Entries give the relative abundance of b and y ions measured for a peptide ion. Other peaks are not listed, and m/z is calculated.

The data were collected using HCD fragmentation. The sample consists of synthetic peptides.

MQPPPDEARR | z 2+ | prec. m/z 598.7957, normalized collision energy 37
peak 175.119 30 "y1"
peak 260.106 31 "b2"
peak 372.193 18 "y6²⁺"
peak 402.257 6 "y3"
peak 420.720 74 "y7²⁺"
peak 469.246 100 "y8²⁺"
peak 531.300 13 "y4"
peak 743.379 15 "y6"
peak 840.432 19 "y7"
peak 937.485 27 "y8"

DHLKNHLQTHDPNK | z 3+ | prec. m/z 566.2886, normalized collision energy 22
peak 253.093 12 "b2"
peak 358.208 58 "y3"
peak 366.177 4 "b3"
peak 429.733 13 "b7²⁺"
peak 473.235 3 "y4"
peak 476.746 6 "y8²⁺"
peak 493.762 5 "b8²⁺"
peak 494.272 4 "b4"
peak 602.297 2 "y10²⁺"
peak 612.815 5 "b10²⁺"
peak 666.344 7 "y11²⁺"
peak 670.329 100 "b11²⁺"
peak 722.886 16 "y12²⁺"
peak 775.877 6 "b13²⁺"
peak 839.401 4 "y7"
peak 1087.564 3 "b9"

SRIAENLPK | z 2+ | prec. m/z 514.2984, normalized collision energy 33
peak 147.113 13 "y1"
peak 244.166 100 "y2"
peak 336.177 4 "b6²⁺"
peak 357.250 3 "y3"
peak 392.719 2 "b7²⁺"
peak 428.262 3 "b4"
peak 471.293 3 "y4"
peak 557.304 15 "b5"
peak 600.335 1 "y5"
peak 671.347 64 "b6"
peak 784.431 64 "b7"

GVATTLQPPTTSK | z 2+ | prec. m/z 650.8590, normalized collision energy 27
peak 147.113 1 "y1"
peak 157.097 10 "b2"
peak 228.134 7 "b3"
peak 234.145 2 "y2"
peak 329.182 7 "b4"
peak 335.193 3 "y3"
peak 430.230 3 "b5"
peak 436.240 2 "y4"
peak 533.293 4 "y5"
peak 537.295 3 "y10²⁺"
peak 543.314 6 "b6"
peak 572.814 1 "y11²⁺"
peak 630.346 100 "y6"
peak 671.372 7 "b7"
peak 758.404 18 "y7"
peak 871.488 18 "y8"
peak 972.536 18 "y9"
peak 1073.584 11 "y10"
peak 1144.621 7 "y11"